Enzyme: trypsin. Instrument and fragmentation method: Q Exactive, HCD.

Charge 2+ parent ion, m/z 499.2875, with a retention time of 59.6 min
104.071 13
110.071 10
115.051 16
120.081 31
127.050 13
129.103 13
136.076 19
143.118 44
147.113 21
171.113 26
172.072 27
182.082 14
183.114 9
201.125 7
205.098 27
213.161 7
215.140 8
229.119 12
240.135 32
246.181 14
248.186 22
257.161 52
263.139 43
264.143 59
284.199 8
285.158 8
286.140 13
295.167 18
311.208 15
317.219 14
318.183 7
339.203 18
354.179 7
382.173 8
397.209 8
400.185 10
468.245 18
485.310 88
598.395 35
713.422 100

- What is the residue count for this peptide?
  Number of residues: 11.

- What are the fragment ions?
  {"y1 +K": 147.113, "y2 +V": 246.181, "y3 +A": 317.219, "y5 +PA": 485.310, "y6 +L": 598.395, "y7 +D": 713.422, "b2 +GG": 115.051, "b3 +G": 172.072, "b4 +L": 285.158, "b5 +D": 400.185, "y1-H2O": 129.103, "b5-H2O": 382.173, "a4": 257.161, "int(PAA)": 240.135, "int(GLD)": 286.140, "int(PAAV)": 339.203, "int(DLPA)": 397.209}

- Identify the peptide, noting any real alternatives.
  GGGLDLPAAVK [0.99]

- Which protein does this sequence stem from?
  Protein kinase domain-containing protein (Mp_7g16360, A0AAF6C0B8), residues 496 to 506 (other genes whose proteins hold it: 1).

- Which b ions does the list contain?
  b2, b3, b4 and b5.